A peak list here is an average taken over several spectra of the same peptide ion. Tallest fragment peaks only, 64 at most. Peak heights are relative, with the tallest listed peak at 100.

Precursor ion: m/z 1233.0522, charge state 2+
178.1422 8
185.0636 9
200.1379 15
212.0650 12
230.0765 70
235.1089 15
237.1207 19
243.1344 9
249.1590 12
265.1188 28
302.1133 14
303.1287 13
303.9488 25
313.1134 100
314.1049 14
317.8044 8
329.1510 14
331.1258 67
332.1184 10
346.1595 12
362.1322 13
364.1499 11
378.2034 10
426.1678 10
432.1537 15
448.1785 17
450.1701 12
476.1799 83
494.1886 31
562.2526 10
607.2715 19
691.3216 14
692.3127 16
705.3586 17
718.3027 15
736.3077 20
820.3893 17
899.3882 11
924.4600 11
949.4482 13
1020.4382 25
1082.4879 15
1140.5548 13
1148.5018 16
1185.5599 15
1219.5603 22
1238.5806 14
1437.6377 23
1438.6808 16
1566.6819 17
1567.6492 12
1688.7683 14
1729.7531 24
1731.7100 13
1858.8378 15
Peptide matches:
  NDTYLEYEAFAKKDWFDFY (confident, 99%)
Modified residues: none; Calculated monoisotopic mass: 2464.0899 Da; Order taken from the database: N1-D2, A9-F10, K13-D14, W15-D17, F18-Y19
Fragment matches:
200.1379: AK internal
212.0650: b2-18
230.0765: b2
237.1207: TY-28 internal
243.1344: LE internal
265.1188: TY internal
302.1133: DW internal
303.1287: a3
313.1134: b3-18
314.1049: b3-17
329.1510: y2
331.1258: b3
364.1499: YEA internal
378.2034: TYL internal
426.1678: y3-18
476.1799: b4-18
494.1886: b4
607.2715: b5
718.3027: b6-18
736.3077: b6
899.3882: b7
1020.4382: y7
1148.5018: y8
1219.5603: y9
1437.6377: y11
1566.6819: y12
1688.7683: b14
1729.7531: y13
1858.8378: y14

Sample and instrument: Organism of origin: Escherichia coli. Tandem mass spectra were obtained by HCD.